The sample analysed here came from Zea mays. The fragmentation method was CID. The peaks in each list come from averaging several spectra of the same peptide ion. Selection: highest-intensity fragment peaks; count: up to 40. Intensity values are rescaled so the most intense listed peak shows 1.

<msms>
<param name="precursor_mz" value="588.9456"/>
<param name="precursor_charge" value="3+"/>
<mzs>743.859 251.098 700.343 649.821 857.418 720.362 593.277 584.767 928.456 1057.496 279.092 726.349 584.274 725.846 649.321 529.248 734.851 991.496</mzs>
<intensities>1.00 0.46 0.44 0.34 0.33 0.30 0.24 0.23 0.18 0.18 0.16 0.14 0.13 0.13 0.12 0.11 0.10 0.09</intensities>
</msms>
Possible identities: {"DYSTLQEAHAC[Carbamidomethyl]TAGLK": "99%"}
PTMs: carbamidomethylation on C11; Molecular formula: C74H117N21O27S; Calculated monoisotopic mass: 1763.8148 Da; Residues the ladder does not order: D1-Y2, C11-K16
Ion assignments:
mz,ion
649.321,y6
720.362,y7
857.418,y8
928.456,y9
1057.496,y10
529.248,y10²⁺
593.277,y11²⁺
649.821,y12²⁺
700.343,y13²⁺
743.859,y14²⁺
279.092,b2
584.274,y11-H2O²⁺
584.767,y11-NH3²⁺
734.851,y14-H2O²⁺
251.098,a2